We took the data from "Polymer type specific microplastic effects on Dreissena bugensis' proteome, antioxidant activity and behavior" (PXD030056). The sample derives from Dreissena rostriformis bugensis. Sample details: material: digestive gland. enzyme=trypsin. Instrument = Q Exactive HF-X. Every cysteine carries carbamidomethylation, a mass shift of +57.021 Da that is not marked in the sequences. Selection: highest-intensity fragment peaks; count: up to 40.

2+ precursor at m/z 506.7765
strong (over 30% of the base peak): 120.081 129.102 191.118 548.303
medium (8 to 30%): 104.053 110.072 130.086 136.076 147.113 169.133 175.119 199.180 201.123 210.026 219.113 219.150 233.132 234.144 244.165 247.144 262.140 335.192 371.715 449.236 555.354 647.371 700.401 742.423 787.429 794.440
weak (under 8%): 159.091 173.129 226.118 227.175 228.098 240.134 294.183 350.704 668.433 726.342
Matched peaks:
147.11,y1 +K
234.14,y2 +S
335.19,y3 +T
449.24,y4 +N
548.30,y5 +V
647.37,y6 +V
794.44,y7 +F
219.11,b2 +AF
129.10,y1-H2O
130.09,y1-NH3
191.12,a2
219.15,internal-FV-CO
247.14,internal-FV
120.08,immonium F
Candidates:
#1 AFFVVNTSK, near certain
Mods: none; Formula: C48H73N11O13; Monoisotopic mass: 1011.5389 Da; Precursor mass error: -0.5 ppm; Matched intensity: 55%; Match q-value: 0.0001